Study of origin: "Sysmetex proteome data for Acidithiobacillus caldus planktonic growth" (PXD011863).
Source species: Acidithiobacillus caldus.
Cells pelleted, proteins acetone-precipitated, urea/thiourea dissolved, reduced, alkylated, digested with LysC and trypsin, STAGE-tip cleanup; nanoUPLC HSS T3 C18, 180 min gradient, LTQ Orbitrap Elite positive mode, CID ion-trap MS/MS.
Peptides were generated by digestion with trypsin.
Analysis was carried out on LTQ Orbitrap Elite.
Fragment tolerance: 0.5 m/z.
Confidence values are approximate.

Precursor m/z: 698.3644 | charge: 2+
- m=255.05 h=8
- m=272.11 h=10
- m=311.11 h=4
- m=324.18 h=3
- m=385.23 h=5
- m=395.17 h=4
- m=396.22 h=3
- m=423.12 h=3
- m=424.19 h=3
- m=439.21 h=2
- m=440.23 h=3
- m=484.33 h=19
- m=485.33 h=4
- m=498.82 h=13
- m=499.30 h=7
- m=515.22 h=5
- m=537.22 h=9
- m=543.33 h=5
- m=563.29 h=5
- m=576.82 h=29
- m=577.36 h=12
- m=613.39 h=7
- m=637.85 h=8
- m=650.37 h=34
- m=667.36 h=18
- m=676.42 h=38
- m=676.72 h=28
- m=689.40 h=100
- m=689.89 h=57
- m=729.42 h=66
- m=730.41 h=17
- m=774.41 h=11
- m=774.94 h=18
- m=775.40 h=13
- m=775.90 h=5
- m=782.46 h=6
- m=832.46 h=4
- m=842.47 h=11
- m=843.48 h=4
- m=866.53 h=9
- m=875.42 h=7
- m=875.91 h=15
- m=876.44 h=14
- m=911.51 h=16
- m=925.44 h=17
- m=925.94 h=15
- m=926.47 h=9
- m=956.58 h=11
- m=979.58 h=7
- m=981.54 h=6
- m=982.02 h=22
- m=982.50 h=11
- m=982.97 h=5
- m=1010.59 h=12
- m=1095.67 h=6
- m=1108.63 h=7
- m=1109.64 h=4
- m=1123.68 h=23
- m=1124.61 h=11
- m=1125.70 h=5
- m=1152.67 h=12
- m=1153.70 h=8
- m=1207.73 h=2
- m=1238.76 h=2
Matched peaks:
  324.18 b(3)-NH3+
  423.12 b(4)-NH3+
  440.23 b(4)+
  537.22 b(5)-NH3+
  576.82 y(10)++
  650.37 b(6)-NH3+
  667.36 b(6)+
  689.40 parent-H2O++
  729.42 y(6)+
  730.41 y(6)+ 13C
  842.47 y(7)+
  843.48 y(7)+ 13C
  875.42 b(8)-NH3+
  956.58 y(8)+
  1152.67 y(10)+
  1153.70 y(10)+ 13C
Peptide candidates:
  QDPVNIPQVETR, probability 0.90
Error: -0.8 ppm
Intensity explained: 39%
Bonds covered: 4 of 11
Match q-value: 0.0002
Neutral mass: 1394.714 Da
Order not fixed by the main ion series: Q1-D2, P3-V4, P7-R12